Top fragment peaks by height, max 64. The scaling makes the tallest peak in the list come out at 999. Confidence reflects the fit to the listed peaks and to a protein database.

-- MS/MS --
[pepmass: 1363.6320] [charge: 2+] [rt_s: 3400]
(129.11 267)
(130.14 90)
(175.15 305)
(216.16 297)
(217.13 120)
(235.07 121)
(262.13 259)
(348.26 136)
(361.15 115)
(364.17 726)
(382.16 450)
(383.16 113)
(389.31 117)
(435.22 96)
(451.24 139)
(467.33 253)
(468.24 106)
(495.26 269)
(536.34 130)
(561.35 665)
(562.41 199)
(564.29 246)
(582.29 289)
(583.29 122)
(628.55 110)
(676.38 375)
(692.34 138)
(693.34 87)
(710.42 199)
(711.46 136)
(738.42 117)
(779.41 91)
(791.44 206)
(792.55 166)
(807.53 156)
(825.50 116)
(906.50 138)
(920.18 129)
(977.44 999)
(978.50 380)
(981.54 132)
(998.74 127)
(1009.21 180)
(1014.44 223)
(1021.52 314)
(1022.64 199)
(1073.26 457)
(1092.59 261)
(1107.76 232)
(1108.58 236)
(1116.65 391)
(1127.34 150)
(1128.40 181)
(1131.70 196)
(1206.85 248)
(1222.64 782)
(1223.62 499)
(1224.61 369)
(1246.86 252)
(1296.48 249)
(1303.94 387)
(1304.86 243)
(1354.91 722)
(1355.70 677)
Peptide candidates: {"FSFLSKPVDENNQQDGEDDSLVSR": "99%"}
Theoretical neutral mass: 2725.2467 Da
Matched intensity: 57%
Cleavages seen: 16 of 23
From protein: Nuclear pore complex protein Nup98-Nup96 (Nup98, Q6PFD9)
Taxon: Mus musculus
Measured neutral mass: 2725.249 Da
Order not shown by the fragments: F1-S2, E10-Q14, G16-E17, S20-L21
Assigned peaks: {"y_1": 175.15, "b_2": 235.07, "y_2": 262.13, "y_3": 361.15, "b_3-H2O": 364.17, "b_3": 382.16, "b_3 iso1": 383.16, "a_4": 467.33, "b_4": 495.26, "y_5": 561.35, "y_5 iso1": 562.41, "b_5-H2O": 564.29, "b_5": 582.29, "b_5 iso1": 583.29, "y_6": 676.38, "b_6-H2O": 692.34, "b_6": 710.42, "a_7": 779.41, "y_7": 791.44, "b_7": 807.53, "b_8": 906.50, "y_9": 977.44, "y_9 iso1": 978.50, "y_18^2+": 1009.21, "b_9": 1021.52, "b_9 iso1": 1022.64, "y_19^2+": 1073.26, "y_10": 1092.59, "y_20^2+": 1116.65, "y_22^2+": 1246.86, "parent-H2O^2+": 1354.91}

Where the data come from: Sample source (organism): Mus musculus. Conditions of this sample: strain: TX1072 female embryonic stem cell line or derived clone; material: embryonic stem cell nuclear extract; extract: anti-FLAG immunoprecipitation, on-bead digest. Cleavage enzyme: trypsin. Fragmentation by HCD; spectra measured on Orbitrap Fusion. Expect fragment mass errors of up to 0.5 m/z.